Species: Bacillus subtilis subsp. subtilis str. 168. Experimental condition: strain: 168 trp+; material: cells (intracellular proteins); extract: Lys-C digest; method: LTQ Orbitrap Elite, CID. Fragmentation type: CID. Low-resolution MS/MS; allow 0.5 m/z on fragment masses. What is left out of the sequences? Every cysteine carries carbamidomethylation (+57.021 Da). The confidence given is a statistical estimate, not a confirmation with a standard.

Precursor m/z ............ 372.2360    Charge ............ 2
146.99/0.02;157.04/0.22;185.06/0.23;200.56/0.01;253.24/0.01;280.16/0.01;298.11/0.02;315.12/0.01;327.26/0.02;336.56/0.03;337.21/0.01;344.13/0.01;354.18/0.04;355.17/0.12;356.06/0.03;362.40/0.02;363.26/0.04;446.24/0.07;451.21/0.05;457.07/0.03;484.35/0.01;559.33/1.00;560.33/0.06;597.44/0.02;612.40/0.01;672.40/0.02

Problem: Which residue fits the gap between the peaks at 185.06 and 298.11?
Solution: A difference of 113.05 is observed; it matches leucine or isoleucine (L/I), residue mass 113.08.

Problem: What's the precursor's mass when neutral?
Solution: The m/z less the proton mass (1.00728), all multiplied by 2, is 742.457 Da.

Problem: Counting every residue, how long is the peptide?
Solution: Peptide length = 7 residues.

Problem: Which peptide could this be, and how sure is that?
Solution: ALLDAIK (fairly confident)

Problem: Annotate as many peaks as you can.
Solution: y4+ (446.24), y5+ (559.33), y6++ (336.56), b2+ (185.06), b3+ (298.11), b6+ (597.44), a2+ (157.04), precursor-H2O++ (363.26), y5+ iso1 (560.33)

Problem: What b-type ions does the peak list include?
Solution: b2, b3 and b6.